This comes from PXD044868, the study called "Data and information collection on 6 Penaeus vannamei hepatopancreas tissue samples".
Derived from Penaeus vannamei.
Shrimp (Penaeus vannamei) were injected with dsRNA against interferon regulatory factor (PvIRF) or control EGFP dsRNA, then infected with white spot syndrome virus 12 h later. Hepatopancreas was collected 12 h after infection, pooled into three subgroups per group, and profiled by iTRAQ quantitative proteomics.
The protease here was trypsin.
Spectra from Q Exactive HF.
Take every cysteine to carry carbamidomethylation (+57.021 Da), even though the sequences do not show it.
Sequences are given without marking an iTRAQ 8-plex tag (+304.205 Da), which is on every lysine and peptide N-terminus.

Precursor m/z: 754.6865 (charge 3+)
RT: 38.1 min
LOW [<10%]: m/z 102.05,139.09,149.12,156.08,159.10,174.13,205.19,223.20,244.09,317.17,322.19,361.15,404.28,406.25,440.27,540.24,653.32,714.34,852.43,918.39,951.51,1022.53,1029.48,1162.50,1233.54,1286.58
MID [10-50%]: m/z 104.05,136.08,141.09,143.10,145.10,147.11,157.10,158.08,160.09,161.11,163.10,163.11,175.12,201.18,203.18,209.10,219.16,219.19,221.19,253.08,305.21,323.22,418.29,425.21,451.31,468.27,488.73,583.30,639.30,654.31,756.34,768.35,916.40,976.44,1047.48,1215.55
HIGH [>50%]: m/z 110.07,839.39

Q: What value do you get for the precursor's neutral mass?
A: 2261.038 Da = 3 × (m/z − 1.00728).

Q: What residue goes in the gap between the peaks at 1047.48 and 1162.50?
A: They sit 115.02 apart, and that matches aspartate (D) (residue mass 115.03).

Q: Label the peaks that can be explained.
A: 110.07 [H immonium], 839.39 [y7], 916.40 [b5], 175.12 [y1], 425.21 [y3], 583.30 [b2], 768.35 [y6], 468.27 [b1], 209.10 [int(AH)], 136.08 [Y immonium], 488.73 [y8++], 1215.55 [b8], 639.30 [y5], 1047.48 [y9], 976.44 [y8], 104.05 [M immonium], 1233.54 [y11], 1029.48 [b6], 1286.58 [b9], 714.34 [b3], 540.24 [y4], 1162.50 [y10], 102.05 [E immonium], 440.27 [a1]

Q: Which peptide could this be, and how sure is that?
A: YDMSN[Deamidated]IADAHAEVDYSR (confidence 0.98)

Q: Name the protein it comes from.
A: Beta-1,3-glucan binding protein (C7M84_011250, A0A423T1V1), residues 1306 to 1322.

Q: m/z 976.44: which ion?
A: m/z 976.44, ion y8, the last 8 residues (HAEVDYSR), charge 1+.